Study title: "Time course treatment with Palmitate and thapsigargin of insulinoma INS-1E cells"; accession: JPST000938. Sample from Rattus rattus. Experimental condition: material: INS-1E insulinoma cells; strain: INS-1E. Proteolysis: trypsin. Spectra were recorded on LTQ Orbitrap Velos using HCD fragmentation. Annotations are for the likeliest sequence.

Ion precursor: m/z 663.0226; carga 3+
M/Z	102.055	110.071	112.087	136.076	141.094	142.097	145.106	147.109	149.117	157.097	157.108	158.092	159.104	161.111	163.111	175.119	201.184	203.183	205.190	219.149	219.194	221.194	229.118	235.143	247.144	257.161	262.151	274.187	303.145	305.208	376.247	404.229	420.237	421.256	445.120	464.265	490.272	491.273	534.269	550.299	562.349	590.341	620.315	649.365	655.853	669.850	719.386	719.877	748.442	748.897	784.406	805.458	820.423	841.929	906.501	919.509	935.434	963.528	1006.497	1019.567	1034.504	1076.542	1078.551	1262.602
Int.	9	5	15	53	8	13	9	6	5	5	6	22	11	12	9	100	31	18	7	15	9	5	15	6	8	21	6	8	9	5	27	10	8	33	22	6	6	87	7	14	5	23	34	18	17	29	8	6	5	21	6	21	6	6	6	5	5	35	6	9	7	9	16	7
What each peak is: {"imm E": 102.055, "imm R-NH3": 112.087, "imm Y": 136.076, "int GV": 157.097, "y1-H2O": 157.108, "y1-NH3": 158.092, "y1": 175.119, "int FV-CO": 219.149, "int VE": 229.118, "int FV": 247.144, "y2-NH3": 257.161, "y2": 274.187, "intact tag": 305.208, "b1": 376.247, "y3-NH3": 404.229, "y3": 421.256, "b2": 491.273, "int DVYR": 534.269, "y4": 550.299, "a3": 562.349, "b3": 590.341, "b9++": 620.315, "y5": 649.365, "b10++": 669.850, "b11++": 719.386, "b11++ iso1": 719.877, "y6": 748.442, "y13++": 748.897, "y7": 805.458, "y8": 906.501, "y9": 963.528, "y10": 1078.551}
Possible identities:
1) [iTRAQ8plex]-ADVYRDGTGVVEFVR: very high, 99%
Modifications: an iTRAQ 8-plex tag on the N-terminus | Elemental formula: C81[13C]7H139N24[15N]O27 | Monoisotopic mass: 1986.0477 Da | Precursor error: -0.9 ppm | Intensity explained: 70% | Cleavages seen: 13 of 14 | Peptide ends: one end was not made by the enzyme